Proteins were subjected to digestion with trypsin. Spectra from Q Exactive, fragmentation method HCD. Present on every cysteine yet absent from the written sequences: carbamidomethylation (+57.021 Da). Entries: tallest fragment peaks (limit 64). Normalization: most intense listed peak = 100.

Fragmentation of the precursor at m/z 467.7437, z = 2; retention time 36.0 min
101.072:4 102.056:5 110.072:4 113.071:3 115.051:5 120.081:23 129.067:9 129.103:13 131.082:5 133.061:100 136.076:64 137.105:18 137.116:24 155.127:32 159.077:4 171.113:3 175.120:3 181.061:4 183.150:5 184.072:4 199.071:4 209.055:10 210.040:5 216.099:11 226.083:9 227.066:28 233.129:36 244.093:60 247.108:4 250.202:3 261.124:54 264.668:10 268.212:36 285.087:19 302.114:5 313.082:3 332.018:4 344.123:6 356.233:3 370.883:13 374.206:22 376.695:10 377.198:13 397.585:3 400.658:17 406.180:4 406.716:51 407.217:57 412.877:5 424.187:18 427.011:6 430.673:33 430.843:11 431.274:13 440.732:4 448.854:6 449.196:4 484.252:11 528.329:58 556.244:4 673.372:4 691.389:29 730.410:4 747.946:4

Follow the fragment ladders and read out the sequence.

Precursor record: m/z 467.7437 | charge 2+ | neutral mass 933.473 Da.

y ladder, read from the C-terminal end, beginning with water plus a proton (19.018):
y1 155.127: +136.109 = K(+8.01)
y2 268.212: +113.085 = L/I
y3 431.274: +163.062 = Y
y4 528.329: +97.055 = P
y5 691.389: +163.060 = Y
From the end of the y ladder to the whole peptide (MH+): 243.09 = a gap, perhaps D + Q, or E + N, or G + W

Partial sequence: (243.09 Da)YPYLK[+8.0142]. L = Leu or Ile.

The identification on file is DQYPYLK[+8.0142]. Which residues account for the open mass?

The gap of 243.09 is DQ, calculated 243.086.
Its calculated mass is 933.469 Da, and the precursor gives 933.473.

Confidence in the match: 0.99
Fragment annotation: 155.127 is y1, 268.212 is y2, 431.274 is y3, 528.329 is y4, 264.668 is y4^2+, 691.389 is y5, 244.093 is b2, 137.116 is y1-H2O, 250.202 is y2-H2O, 226.083 is b2-H2O, 227.066 is b2-NH3, 216.099 is a2, 374.206 is internal-PYL, 424.187 is internal-YPY, 101.072 is Imm-Q, 136.076 is Imm-Y